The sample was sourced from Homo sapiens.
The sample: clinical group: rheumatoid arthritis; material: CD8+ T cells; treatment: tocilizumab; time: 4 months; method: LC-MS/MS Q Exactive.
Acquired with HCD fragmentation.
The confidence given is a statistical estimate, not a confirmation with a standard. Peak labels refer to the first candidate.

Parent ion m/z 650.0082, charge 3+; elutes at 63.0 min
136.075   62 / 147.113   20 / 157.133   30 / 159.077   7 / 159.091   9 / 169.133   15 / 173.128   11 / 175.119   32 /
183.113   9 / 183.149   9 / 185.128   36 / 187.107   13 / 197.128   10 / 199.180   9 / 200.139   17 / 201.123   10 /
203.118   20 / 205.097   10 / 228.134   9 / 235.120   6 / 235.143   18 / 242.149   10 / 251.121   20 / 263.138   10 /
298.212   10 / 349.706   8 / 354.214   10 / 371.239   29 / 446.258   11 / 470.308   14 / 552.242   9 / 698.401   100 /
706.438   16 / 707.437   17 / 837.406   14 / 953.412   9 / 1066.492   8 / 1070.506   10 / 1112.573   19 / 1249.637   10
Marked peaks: 157.133 -> a(2), 169.133 -> int. VP-CO, 175.119 -> y(1), 185.128 -> b(2), 197.128 -> int. VP, 242.149 -> int. LQ, 298.212 -> b(3), 349.706 -> y(6) 2+, 354.214 -> y(3)-NH3, 371.239 -> y(3), 470.308 -> y(4), 698.401 -> y(6), 1112.573 -> y(10), 1249.637 -> y(11)
Peptide call: LAILQC[+57.0215]HGELDPMVPVR
Confidence: near certain, 99%
Competing matches: none
Elemental formula: C85H142N24O24S2
Calculated monoisotopic mass: 1947.0070 Da
Error: -2.2 ppm
Share of listed intensity explained: 48%
Protein match: Acyl-protein thioesterase 2 (LYPLA2, O95372)
Location: 166-182
Taxon: Homo sapiens
Order not fixed by the main ion series: L1-A2, L4-C6, G8-D11, P12-M13, P15-V16